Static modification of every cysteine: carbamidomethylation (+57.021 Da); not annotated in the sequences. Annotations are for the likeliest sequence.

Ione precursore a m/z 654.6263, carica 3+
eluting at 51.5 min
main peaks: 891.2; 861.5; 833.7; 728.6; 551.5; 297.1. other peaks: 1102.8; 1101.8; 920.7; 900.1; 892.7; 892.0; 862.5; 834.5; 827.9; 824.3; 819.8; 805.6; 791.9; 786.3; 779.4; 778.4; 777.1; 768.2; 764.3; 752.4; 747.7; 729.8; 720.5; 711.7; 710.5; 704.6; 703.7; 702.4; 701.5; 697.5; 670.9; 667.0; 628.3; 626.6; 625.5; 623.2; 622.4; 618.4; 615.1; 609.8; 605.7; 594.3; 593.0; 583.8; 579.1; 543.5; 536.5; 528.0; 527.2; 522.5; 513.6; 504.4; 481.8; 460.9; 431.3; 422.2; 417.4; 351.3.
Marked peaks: y2 +DY at 297.1 | y6 at 778.4 | y9(2+) +PII at 551.5 | b8 at 861.5 | b12(2+) at 670.9 | b13(2+) +D at 728.6 | b15(2+) +PI at 833.7 | b16(2+) +D at 891.2 | b16(3+) at 594.3 | y6 isotope at 779.4 | b8 isotope at 862.5
What it could be: {"GGGHCMTCPIIRDPIDY": "very strong, 99%"}
Elemental formula: C82H128N24O26S3
Matched intensity: 58%
Bond coverage: 6 of 16
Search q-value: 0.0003
Precursor neutral mass: 1960.857 Da
Order not fixed by the main ion series: G1-C8, P9-I11, P14-I15

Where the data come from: Protease used: trypsin. Fragment m/z values are accurate only to about 0.5.